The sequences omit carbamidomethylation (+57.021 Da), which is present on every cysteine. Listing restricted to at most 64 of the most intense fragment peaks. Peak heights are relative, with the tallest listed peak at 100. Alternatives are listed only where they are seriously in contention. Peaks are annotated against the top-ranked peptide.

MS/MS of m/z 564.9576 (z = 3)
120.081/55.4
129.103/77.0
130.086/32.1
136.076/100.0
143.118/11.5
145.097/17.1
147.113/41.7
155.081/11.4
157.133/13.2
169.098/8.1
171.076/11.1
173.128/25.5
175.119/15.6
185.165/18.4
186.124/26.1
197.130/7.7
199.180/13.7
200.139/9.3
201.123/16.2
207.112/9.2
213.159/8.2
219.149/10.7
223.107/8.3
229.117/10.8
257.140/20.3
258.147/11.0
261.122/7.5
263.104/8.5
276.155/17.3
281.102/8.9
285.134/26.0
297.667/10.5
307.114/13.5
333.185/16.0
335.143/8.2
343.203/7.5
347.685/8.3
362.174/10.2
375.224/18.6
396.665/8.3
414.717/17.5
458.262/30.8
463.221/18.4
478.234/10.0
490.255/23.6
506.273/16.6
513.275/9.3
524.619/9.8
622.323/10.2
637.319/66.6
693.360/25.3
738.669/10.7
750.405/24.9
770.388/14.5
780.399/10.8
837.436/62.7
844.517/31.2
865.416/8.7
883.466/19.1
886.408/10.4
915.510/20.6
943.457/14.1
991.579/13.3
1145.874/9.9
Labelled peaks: 147.11: y1+, 276.16: y2+, 375.22: y3+, 490.26: y4+, 637.32: y5+, 750.41: y6+, 837.44: y7+, 622.32: b5+, 693.36: b6+, 943.46: b8+, 129.10: y1-H2O+, 130.09: y1-NH3+, 258.15: y2-H2O+, 463.22: b8-H2O++, 173.13: internal-SI-CO, 201.12: internal-SI, 229.12: internal-VE, 263.10: internal-FD, 362.17: internal-FDV, 478.23: internal-KDYA, 120.08: imm(F), 136.08: imm(Y)
Candidates:
1. SKKDYAYSIFDVEK: 99%
Modifications: none; Molecular formula: C78H117N17O25; Theoretical neutral mass: 1691.8407 Da; Precursor mass error: +6.1 ppm; Explained intensity: 55%; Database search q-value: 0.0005; From protein: D-3-phosphoglycerate dehydrogenase (pdxB, B0MCE6); Protein positions: 351-364; Measured neutral mass: 1691.851 Da

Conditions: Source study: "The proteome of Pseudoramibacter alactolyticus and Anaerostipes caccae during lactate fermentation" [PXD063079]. The study's record names Anaerostipes caccae and Pseudoramibacter alactolyticus. Proteomics of the chain-elongating bacteria Pseudoramibacter alactolyticus and Anaerostipes caccae grown on lactate with added acetate. For P. alactolyticus, the effect of leaving out acetate on the soluble proteome was also tested by comparing cultures grown on lactate with and without acetate. Experimental condition: material: cells; time: mid-exponential phase. Proteolytic enzyme: trypsin. Spectra from Q Exactive, fragmentation method HCD.